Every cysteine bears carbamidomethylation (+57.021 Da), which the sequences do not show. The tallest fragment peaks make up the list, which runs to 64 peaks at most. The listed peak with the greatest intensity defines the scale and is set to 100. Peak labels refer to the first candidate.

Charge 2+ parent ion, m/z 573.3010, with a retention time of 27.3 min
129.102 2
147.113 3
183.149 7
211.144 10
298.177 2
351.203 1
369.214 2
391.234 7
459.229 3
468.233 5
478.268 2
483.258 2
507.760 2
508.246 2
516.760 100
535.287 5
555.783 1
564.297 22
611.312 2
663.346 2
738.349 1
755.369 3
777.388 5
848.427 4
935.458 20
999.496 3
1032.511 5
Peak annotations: 147.113 -> y1 | 391.234 -> y3 | 478.268 -> y4 | 535.287 -> y5 | 663.346 -> y6 | 777.388 -> y7 | 848.427 -> y8 | 935.458 -> y9 | 468.233 -> y9++ | 1032.511 -> y10 | 516.760 -> y10++ | 211.144 -> b2 | 298.177 -> b3 | 369.214 -> b4 | 483.258 -> b5 | 611.312 -> b6 | 755.369 -> b8 | 999.496 -> b10 | 129.102 -> y1-H2O | 459.229 -> y9-H2O++ | 508.246 -> y10-NH3++ | 351.203 -> b4-H2O | 738.349 -> b8-NH3 | 183.149 -> a2 | 564.297 -> precursor-H2O++
Suggested sequence: LPSANQGSPFK
Assignment confidence: 0.99
PTMs: none; Formula: C51H80N14O16; Mass error: -0.2 ppm; Bond coverage: 9 of 10; Stretches of unproven order: P9-F10

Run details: The peptide ions were fragmented by HCD. The sample consists of synthetic peptides.